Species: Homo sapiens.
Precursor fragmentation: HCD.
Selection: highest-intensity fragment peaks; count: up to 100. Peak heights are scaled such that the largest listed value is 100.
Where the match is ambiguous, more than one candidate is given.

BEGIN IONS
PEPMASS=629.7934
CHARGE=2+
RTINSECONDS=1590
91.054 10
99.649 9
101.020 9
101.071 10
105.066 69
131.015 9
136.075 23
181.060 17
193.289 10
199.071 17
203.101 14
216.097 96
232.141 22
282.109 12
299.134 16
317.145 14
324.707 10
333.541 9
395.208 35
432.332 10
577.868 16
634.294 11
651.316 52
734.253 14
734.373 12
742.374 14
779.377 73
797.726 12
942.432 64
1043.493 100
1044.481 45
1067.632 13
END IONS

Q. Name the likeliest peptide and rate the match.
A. SQTYQQQYGR
P(correct): 99%
Could also be: none found

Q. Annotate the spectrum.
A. 101.071 imm Q; 136.075 imm Y; 199.071 b2-NH3+; 216.097 b2+; 232.141 y2+; 299.134 b3-H2O+; 317.145 b3+; 395.208 y3+; 634.294 y5-NH3+; 651.316 y5+; 779.377 y6+; 942.432 y7+; 1043.493 y8+

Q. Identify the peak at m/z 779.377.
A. The ion at m/z 779.377 is y6+, corresponding to the last 6 residues (QQQYGR), charge 1+.

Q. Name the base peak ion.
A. The ion y8+ gives the peak at m/z 1043.493; it corresponds to the last 8 residues (TYQQQYGR), charge 1+.